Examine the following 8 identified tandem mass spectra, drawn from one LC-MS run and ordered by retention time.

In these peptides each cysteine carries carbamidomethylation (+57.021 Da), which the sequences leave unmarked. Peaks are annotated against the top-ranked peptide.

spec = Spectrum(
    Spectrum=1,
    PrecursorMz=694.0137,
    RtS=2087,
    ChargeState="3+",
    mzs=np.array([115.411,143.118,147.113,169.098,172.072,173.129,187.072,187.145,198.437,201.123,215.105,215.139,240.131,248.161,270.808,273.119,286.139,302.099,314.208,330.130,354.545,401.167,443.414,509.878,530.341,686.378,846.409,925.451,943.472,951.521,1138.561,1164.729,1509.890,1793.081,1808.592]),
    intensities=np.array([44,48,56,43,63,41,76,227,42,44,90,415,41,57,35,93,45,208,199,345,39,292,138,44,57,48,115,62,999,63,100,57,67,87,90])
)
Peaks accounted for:
147.113,y1 +K
248.161,y2 +T
686.378,y6
1138.561,y10
215.105,b2 +VD
330.130,b3 +D
401.167,b4 +A
273.119,TGN internal
286.139,DAV internal
302.099,DDA internal
Proposed sequence: VDDAVVTGNASTTYTHTVTK (90%)

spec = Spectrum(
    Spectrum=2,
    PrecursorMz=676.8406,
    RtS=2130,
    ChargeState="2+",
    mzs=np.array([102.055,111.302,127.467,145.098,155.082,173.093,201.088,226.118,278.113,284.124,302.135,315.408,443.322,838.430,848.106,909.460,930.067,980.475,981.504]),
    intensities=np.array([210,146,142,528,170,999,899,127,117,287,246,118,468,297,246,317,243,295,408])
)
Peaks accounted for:
838.430,y7
909.460,y8 +A
201.088,b2 +AE
302.135,b3 +T
284.124,b3-H2O
173.093,a2
278.113,YN internal
102.055,immonium E
Proposed sequence: AETAAAYNSDVLK (90%)

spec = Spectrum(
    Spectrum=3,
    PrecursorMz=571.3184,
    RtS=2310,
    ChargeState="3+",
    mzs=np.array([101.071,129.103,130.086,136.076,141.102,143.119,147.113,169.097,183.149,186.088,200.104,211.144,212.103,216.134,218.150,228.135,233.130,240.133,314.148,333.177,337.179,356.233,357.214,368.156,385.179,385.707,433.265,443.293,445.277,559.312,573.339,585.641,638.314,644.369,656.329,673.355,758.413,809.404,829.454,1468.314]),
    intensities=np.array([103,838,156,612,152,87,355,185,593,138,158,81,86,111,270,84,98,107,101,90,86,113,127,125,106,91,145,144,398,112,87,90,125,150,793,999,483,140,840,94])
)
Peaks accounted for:
147.113,y1 +K
445.277,y4 +AQV
573.339,y5 +Q
644.369,y6 +A
758.413,y7 +N
829.454,y8 +A
216.134,b2 +SK
559.312,b5 +ETL
673.355,b6 +N
337.179,b6++
385.707,b7++ +P
129.103,y1-H2O
130.086,y1-NH3
357.214,y3-NH3
656.329,b6-NH3
183.149,PL-CO internal
186.088,AN internal
200.104,AQ internal
211.144,PL internal
212.103,NP internal
228.135,LN internal
314.148,NAQ internal
101.071,immonium Q
Proposed sequence: SKETLNPLANAQAQVK (99%)

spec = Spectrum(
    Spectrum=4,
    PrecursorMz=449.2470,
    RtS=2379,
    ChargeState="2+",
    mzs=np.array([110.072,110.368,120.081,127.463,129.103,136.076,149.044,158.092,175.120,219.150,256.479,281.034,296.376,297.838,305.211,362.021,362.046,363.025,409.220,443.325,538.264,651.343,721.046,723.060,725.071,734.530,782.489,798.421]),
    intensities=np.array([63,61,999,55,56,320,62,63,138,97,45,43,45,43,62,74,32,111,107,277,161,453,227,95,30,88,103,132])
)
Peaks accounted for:
175.120,y1 +R
409.220,y3 +YA
538.264,y4 +E
651.343,y5 +I
798.421,y6 +F
158.092,y1-NH3
219.150,a2
120.081,immonium F
136.076,immonium Y
Proposed sequence: VFIEYAR (99%)

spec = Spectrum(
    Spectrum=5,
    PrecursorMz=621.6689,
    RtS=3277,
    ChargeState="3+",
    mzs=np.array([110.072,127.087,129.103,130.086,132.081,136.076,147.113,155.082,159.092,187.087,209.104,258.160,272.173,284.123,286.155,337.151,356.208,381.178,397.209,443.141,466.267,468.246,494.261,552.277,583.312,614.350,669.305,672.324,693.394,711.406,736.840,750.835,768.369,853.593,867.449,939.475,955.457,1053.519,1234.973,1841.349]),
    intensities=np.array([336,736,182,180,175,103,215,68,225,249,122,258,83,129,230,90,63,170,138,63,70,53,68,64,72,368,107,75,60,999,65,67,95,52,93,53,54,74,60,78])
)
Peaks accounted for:
147.113,y1 +K
614.350,y6
711.406,y7 +P
356.208,y7++
286.155,b2 +VW
1053.519,b9
129.103,y1-H2O
130.086,y1-NH3
693.394,y7-H2O
583.312,b5-H2O
258.160,a2
127.087,PG-CO internal
155.082,PG internal
209.104,AH internal
284.123,PGE internal
381.178,PPGE internal
397.209,PGEL internal
468.246,PGELA internal
494.261,PPGEL internal
110.072,immonium H
159.092,immonium W
Proposed sequence: VWIMAHTDVVPPGELAK (90%)

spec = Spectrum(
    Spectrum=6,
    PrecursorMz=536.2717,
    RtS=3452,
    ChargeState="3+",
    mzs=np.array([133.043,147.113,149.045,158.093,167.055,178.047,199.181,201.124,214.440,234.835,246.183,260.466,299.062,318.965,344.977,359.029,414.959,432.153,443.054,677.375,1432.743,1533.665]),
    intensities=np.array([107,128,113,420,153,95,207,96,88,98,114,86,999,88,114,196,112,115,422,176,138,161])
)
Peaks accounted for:
147.113,y1 +K
246.183,y2 +V
677.375,y6
432.153,b4
158.093,a2
133.043,immonium C(cam)
Proposed sequence: NAMDIANLSCASLVK (90%)

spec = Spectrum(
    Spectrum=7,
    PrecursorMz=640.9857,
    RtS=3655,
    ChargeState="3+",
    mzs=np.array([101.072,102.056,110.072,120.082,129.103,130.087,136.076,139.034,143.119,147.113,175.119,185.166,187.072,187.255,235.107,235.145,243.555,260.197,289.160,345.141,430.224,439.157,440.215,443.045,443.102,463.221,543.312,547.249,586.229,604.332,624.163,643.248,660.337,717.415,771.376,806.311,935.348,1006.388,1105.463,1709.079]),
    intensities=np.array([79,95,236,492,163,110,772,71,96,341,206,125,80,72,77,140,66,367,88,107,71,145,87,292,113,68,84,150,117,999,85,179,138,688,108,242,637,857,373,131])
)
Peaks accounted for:
147.113,y1 +K
260.197,y2 +L
604.332,y6
717.415,y7 +L
187.072,b2 +DA
439.157,b4 +DH
586.229,b5 +F
643.248,b6 +G
806.311,b7 +Y
935.348,b8 +E
1006.388,b9 +A
1105.463,b10 +V
129.103,y1-H2O
130.087,y1-NH3
345.141,GTGE internal
463.221,YEAV internal
102.056,immonium E
110.072,immonium H
120.082,immonium F
136.076,immonium Y
Proposed sequence: DADHFGYEAVVLGTGELK (99%)

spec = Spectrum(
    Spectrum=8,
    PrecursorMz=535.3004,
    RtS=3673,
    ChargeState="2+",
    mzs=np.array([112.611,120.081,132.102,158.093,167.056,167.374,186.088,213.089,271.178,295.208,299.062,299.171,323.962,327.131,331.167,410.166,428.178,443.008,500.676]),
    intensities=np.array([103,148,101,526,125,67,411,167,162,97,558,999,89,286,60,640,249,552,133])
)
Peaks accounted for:
132.102,y1 +I
186.088,b2 +NA
299.171,b3 +I
158.093,a2
271.178,a3
213.089,PD internal
327.131,PDN internal
428.178,PDNT internal
Proposed sequence: NAIIPDNTVI (90%)

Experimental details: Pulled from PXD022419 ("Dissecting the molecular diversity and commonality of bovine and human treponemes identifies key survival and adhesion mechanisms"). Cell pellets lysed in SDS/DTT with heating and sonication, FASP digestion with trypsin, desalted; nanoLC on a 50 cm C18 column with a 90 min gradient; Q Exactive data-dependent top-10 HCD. Proteolysis was carried out with trypsin. Data acquired on Q Exactive.